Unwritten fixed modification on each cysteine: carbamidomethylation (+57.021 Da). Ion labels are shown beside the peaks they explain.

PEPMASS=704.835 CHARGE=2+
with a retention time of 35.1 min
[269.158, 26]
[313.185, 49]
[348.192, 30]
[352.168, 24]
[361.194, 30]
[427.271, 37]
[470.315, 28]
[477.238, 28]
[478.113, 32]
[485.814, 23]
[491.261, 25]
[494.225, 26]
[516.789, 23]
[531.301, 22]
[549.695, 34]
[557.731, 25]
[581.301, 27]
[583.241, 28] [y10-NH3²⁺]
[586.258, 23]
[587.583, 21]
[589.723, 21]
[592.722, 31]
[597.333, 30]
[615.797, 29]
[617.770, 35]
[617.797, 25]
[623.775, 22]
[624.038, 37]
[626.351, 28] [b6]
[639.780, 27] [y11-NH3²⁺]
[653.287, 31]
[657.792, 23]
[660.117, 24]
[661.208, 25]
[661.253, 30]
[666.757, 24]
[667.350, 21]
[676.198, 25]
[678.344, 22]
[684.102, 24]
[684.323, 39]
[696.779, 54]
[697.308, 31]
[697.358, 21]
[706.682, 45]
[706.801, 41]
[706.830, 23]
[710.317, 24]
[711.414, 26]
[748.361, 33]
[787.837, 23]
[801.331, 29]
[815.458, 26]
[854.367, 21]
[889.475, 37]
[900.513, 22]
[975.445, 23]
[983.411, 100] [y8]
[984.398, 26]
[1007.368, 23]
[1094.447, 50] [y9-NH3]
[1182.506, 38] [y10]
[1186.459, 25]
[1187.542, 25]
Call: LLAQAEDFDQMK
Posterior probability: 90%
Modified residues: none | Formula: C61H97N15O21S | Calculated mass: 1407.6704 Da | Cleavages seen: 3 of 11

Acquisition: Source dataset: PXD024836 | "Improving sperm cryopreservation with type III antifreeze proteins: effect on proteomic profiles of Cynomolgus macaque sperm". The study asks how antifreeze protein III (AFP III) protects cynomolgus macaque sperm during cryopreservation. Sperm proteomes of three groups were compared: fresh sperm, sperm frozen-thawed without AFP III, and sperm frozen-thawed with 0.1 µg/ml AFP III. Digestion protease: trypsin. The measurements were made on timsTOF Pro.